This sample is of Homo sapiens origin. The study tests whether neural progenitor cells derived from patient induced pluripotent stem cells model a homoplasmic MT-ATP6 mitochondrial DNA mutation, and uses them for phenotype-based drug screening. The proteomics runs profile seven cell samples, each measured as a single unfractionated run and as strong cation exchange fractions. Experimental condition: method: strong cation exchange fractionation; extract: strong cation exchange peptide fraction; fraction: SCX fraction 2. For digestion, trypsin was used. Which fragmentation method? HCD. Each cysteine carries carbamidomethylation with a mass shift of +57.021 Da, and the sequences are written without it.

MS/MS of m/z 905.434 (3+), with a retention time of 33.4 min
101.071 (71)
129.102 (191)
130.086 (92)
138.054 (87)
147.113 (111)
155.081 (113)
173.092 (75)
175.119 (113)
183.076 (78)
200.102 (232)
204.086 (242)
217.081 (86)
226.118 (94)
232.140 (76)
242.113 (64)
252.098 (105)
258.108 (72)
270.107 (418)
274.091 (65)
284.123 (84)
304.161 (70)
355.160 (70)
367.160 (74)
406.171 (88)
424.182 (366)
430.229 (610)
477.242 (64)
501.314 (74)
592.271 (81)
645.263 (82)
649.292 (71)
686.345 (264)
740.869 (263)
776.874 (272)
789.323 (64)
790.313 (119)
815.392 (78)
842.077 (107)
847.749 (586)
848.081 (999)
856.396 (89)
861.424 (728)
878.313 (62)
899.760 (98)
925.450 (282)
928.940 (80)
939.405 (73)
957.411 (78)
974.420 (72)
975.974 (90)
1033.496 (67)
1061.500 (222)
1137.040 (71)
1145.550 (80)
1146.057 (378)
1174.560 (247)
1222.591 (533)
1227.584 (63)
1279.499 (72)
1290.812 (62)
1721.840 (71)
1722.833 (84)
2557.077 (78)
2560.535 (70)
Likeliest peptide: DGPPGPAGNTGAPGSPGVSGPKGDAGQPGEK selected as M+1
ID confidence: 0.90
Molecular formula: C113H177N35O43
Bond coverage: 14 of 30
From protein: Collagen alpha-1(III) chain (COL3A1, P02461)
Protein's organism: Homo sapiens
Measured neutral mass: 2713.280 Da (M+1 peak)
Order taken from the database: D1-G2, P6-A7, G11-A12, P13-S15, P16-V18, S19-D24, A25-Q27, P28-E30
Peak labels:
147.113 y_1
430.229 y_4
686.345 y_7
1227.584 y_13
740.869 y_16^2
1721.840 y_19
861.424 y_19^2
925.450 y_21^2
975.974 y_22^2
1061.500 y_24^2
1145.550 y_26^2
1222.591 y_28^2
815.392 y_28^3
847.749 y_29^3
270.107 b_3
367.160 b_4
424.182 b_5
592.271 b_7
649.292 b_8
129.102 y_1-18
130.086 y_1-17
1137.040 y_26-17^2
252.098 b_3-18
406.171 b_5-18
974.420 b_12-18
242.113 a_3
155.081 int(GP)
226.118 int(QP)
284.123 int(PGE)
477.242 int(PPGPAG)
101.071 imm Q
848.081 y_29^3 isotope
1146.057 y_26^2 isotope
1722.833 y_19 isotope